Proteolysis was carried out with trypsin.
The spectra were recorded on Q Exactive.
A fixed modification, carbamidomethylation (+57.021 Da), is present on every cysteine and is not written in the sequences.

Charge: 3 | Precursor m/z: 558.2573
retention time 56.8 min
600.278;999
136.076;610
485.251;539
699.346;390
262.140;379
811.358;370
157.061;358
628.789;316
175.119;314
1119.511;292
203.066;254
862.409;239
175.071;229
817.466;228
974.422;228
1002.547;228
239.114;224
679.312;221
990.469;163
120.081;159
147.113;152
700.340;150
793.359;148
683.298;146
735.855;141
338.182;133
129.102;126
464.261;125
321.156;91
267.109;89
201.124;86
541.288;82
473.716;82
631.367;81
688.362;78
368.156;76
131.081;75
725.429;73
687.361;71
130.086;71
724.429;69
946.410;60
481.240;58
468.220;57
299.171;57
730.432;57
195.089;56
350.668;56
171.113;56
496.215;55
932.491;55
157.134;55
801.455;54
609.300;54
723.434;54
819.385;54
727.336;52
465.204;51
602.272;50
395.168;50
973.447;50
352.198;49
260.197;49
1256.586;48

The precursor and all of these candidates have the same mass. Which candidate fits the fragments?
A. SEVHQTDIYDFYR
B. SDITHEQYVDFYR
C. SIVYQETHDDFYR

Answer: B, SDITHEQYVDFYR. Looking at matched b and y ions, we get 6 for A, 15 for B and 6 for C.

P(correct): 0.99
Interpreted peaks: [(175.119, "y1"), (338.182, "y2"), (485.251, "y3"), (600.278, "y4"), (699.346, "y5"), (862.409, "y6"), (990.469, "y7"), (1119.511, "y8"), (628.789, "y9++"), (679.312, "y10++"), (735.855, "y11++"), (203.066, "b2"), (683.298, "b6"), (811.358, "b7"), (974.422, "b8"), (321.156, "y2-NH3"), (468.220, "y3-NH3"), (973.447, "y7-NH3"), (727.336, "y11-NH3++"), (175.071, "a2"), (239.114, "TH internal"), (267.109, "HE internal"), (352.198, "ITH internal"), (368.156, "THE internal"), (395.168, "HEQ internal"), (481.240, "ITHE internal"), (496.215, "THEQ internal"), (120.081, "Imm-F"), (136.076, "Imm-Y")]